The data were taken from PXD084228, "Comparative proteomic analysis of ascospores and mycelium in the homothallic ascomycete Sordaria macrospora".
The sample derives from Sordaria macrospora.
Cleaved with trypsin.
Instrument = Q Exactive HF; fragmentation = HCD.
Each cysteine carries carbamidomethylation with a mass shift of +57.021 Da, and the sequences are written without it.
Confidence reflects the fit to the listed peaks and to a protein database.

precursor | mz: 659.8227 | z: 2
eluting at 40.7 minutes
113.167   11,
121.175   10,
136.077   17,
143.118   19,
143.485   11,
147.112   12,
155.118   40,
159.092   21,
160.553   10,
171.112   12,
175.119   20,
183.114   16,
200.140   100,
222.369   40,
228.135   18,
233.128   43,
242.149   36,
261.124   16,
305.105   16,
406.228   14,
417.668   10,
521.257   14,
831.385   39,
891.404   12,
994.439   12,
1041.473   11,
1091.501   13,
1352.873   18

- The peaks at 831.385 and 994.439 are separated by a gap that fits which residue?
  The observed gap, 163.054, agrees with the residue mass of tyrosine (Y), 163.063.

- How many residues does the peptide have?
  Its length is 11 residues.

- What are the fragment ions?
  147.11  y1 +K
406.23  y4 +SAT
521.26  y5 +N(+0.98)
831.39  y7 +YF
994.44  y8 +Y
1091.50  y9 +P
228.14  b2 +NL
200.14  a2
136.08  Y immonium

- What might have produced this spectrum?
  NLPYYFN(+0.98)SATK, 0.99

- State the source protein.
  Peptidyl-prolyl cis-trans isomerase (SMACR_08818, A0A8S8ZGL9), residues 31 to 41.